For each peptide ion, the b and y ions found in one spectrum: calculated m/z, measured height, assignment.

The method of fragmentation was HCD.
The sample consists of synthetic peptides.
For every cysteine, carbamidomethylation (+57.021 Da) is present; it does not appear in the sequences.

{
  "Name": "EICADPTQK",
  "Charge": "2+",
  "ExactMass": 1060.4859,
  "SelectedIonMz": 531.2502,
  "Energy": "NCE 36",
  "ions": [[147.11, 228, "y1"], [243.13, 50, "b2"], [275.17, 165, "y2"], [376.22, 120, "y3"], [410.19, 36, "y7 2+"], [473.27, 999, "y4"], [588.30, 193, "y5"], [659.34, 211, "y6"], [819.37, 364, "y7"]]
}

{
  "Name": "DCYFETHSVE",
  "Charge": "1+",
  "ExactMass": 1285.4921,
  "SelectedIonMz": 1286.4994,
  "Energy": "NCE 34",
  "ions": [[148.06, 56, "y1"], [276.06, 969, "b2"], [334.16, 53, "y3"], [439.13, 999, "b3"], [471.22, 980, "y4"], [572.27, 449, "y5"], [586.20, 338, "b4"], [701.31, 175, "y6"], [715.24, 218, "b5"], [816.29, 239, "b6"], [848.38, 99, "y7"], [953.35, 361, "b7"], [1011.44, 35, "y8"], [1040.38, 443, "b8"], [1139.45, 46, "b9"], [1171.47, 54, "y9"]]
}

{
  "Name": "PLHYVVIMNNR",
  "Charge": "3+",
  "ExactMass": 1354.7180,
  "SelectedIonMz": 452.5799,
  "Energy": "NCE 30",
  "ions": [[175.12, 81, "y1"], [211.14, 26, "b2"], [256.14, 44, "b4 2+"], [267.63, 25, "y4 2+"], [289.16, 41, "y2"], [305.67, 109, "b5 2+"], [324.17, 19, "y5 2+"], [348.20, 256, "b3"], [355.21, 35, "b6 2+"], [403.20, 383, "y3"], [511.27, 373, "b4"], [534.25, 999, "y4"], [610.33, 447, "b5"], [647.33, 651, "y5"], [709.40, 324, "b6"], [746.40, 251, "y6"], [822.49, 40, "b7"], [845.47, 19, "y7"], [1008.53, 13, "y8"]]
}

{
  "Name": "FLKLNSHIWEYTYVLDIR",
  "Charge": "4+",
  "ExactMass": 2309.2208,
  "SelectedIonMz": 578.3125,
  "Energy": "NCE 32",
  "ions": [[175.12, 227, "y1"], [261.16, 291, "b2"], [288.20, 826, "y2"], [389.73, 43, "y6 2+"], [403.23, 459, "y3"], [516.31, 999, "y4"], [570.32, 139, "b9 2+"], [615.38, 578, "y5"], [616.38, 186, "b5"], [634.84, 503, "b10 2+"], [716.37, 212, "b11 2+"], [766.90, 223, "b12 2+"], [778.45, 242, "y6"], [848.43, 48, "b13 2+"]]
}

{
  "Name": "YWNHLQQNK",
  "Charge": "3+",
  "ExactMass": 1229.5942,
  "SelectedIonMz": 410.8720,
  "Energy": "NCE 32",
  "ions": [[147.11, 527, "y1"], [261.16, 558, "y2"], [301.13, 164, "b4 2+"], [350.15, 159, "b2"], [384.21, 999, "y6 2+"], [389.21, 431, "y3"], [441.23, 821, "y7 2+"], [517.27, 589, "y4"], [534.27, 517, "y8 2+"], [601.25, 83, "b4"], [630.36, 996, "y5"], [714.34, 26, "b5"], [767.42, 647, "y6"], [842.39, 38, "b6"], [881.46, 198, "y7"]]
}

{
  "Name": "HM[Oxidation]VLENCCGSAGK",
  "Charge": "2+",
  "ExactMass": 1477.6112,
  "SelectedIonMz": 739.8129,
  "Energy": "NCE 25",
  "ions": [[204.13, 257, "y2"], [275.17, 69, "y3"], [285.10, 718, "b2"], [384.17, 233, "b3"], [419.22, 44, "y5"], [497.25, 217, "b4"], [579.26, 53, "y6"], [626.30, 237, "b5"], [671.28, 554, "y12 2+"], [739.29, 767, "y7"], [853.33, 222, "y8"], [982.37, 344, "y9"], [1060.40, 59, "b8"], [1095.46, 594, "y10"], [1194.52, 999, "y11"], [1204.45, 79, "b10"], [1275.49, 81, "b11"], [1341.56, 303, "y12"]]
}

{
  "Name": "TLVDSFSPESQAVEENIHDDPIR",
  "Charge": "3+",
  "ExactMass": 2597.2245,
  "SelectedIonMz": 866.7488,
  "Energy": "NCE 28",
  "ions": [[175.12, 73, "y1"], [215.14, 928, "b2"], [314.21, 131, "b3"], [376.69, 15, "y6 2+"], [385.26, 503, "y3"], [429.23, 100, "b4"], [490.25, 11, "y8 2+"], [500.28, 139, "y4"], [516.27, 64, "b5"], [615.31, 112, "y5"], [619.29, 40, "y10 2+"], [663.33, 42, "b6"], [668.83, 27, "y11 2+"], [704.35, 66, "y12 2+"], [750.37, 43, "b7"], [752.37, 213, "y6"], [768.38, 31, "y13 2+"], [811.89, 123, "y14 2+"], [847.42, 10, "b8"], [865.45, 47, "y7"], [876.41, 40, "y15 2+"], [924.94, 999, "y16 2+"], [968.46, 600, "y17 2+"], [979.50, 71, "y8"], [1041.99, 169, "y18 2+"], [1085.51, 162, "y19 2+"], [1108.54, 96, "y9"], [1143.02, 350, "y20 2+"], [1192.55, 287, "y21 2+"], [1237.58, 187, "y10"], [1262.59, 12, "b12"], [1336.65, 111, "y11"], [1407.69, 115, "y12"], [1535.74, 37, "y13"], [1622.78, 24, "y14"], [1751.82, 12, "y15"], [1848.87, 25, "y16"]]
}

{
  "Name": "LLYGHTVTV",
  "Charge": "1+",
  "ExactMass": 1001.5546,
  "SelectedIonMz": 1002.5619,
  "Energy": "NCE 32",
  "ions": [[219.13, 79, "y2"], [227.18, 96, "b2"], [584.32, 782, "b5"], [613.33, 250, "y6"], [685.37, 999, "b6"], [776.39, 219, "y7"], [784.44, 539, "b7"], [885.48, 262, "b8"], [889.48, 47, "y8"]]
}

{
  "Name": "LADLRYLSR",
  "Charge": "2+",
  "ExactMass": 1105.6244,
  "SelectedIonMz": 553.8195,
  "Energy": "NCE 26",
  "ions": [[175.12, 53, "y1"], [185.13, 26, "b2"], [262.15, 7, "y2"], [300.16, 9, "b3"], [347.70, 7, "y5 2+"], [404.25, 999, "y6 2+"], [461.76, 46, "y7 2+"], [497.28, 9, "y8 2+"], [538.30, 39, "y4"], [569.34, 8, "b5"], [845.49, 9, "b7"], [932.52, 50, "b8"]]
}

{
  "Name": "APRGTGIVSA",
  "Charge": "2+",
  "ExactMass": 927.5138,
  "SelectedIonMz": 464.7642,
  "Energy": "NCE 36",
  "ions": [[169.10, 14, "b2"], [177.09, 703, "y2"], [270.65, 5, "b6 2+"], [276.16, 21, "y3"], [325.20, 40, "b3"], [327.19, 10, "b7 2+"], [382.22, 4, "b4"], [420.24, 9, "b9 2+"], [483.27, 15, "b5"], [540.29, 316, "b6"], [653.37, 999, "b7"], [752.44, 294, "b8"], [760.43, 4, "y8"], [839.47, 15, "b9"], [857.48, 5, "y9"]]
}

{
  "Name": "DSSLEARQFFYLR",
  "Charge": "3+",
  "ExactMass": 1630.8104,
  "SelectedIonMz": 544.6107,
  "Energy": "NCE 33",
  "ions": [[175.12, 110, "y1"], [203.07, 112, "b2"], [288.20, 29, "y2"], [290.10, 25, "b3"], [451.27, 89, "y3"], [515.29, 50, "y7 2+"], [550.80, 497, "y8 2+"], [598.33, 106, "y4"], [615.32, 779, "y9 2+"], [671.87, 497, "y10 2+"], [715.38, 999, "y11 2+"], [745.40, 64, "y5"], [758.90, 67, "y12 2+"], [873.46, 53, "y6"], [887.42, 17, "b8"], [1034.49, 5, "b9"]]
}

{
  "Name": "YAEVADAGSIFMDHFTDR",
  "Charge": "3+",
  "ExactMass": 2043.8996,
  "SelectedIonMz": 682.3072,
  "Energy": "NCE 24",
  "ions": [[175.12, 45, "y1"], [235.11, 467, "b2"], [290.15, 15, "y2"], [338.16, 13, "y5 2+"], [364.15, 405, "b3"], [391.19, 31, "y3"], [463.22, 122, "b4"], [534.26, 36, "b5"], [534.73, 39, "y8 2+"], [538.26, 30, "y4"], [591.27, 33, "y9 2+"], [634.79, 53, "y10 2+"], [649.28, 22, "b6"], [663.30, 210, "y11 2+"], [675.32, 44, "y5"], [698.82, 233, "y12 2+"], [756.33, 431, "y13 2+"], [790.35, 54, "y6"], [791.85, 999, "y14 2+"], [841.39, 512, "y15 2+"], [905.91, 608, "y16 2+"], [921.39, 59, "y7"], [941.43, 182, "y17 2+"], [1068.46, 124, "y8"], [1181.54, 29, "y9"], [1268.57, 12, "y10"], [1325.59, 28, "y11"], [1396.63, 12, "y12"]]
}

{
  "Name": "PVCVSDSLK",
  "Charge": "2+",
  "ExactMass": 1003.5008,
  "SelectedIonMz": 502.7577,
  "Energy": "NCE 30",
  "ions": [[147.11, 292, "y1"], [197.13, 331, "b2"], [260.20, 40, "y2"], [347.23, 125, "y3"], [357.16, 135, "b3"], [404.70, 59, "y7 2+"], [454.23, 44, "y8 2+"], [456.23, 33, "b4"], [462.26, 92, "y4"], [549.29, 166, "y5"], [648.36, 229, "y6"], [808.39, 999, "y7"], [907.46, 323, "y8"]]
}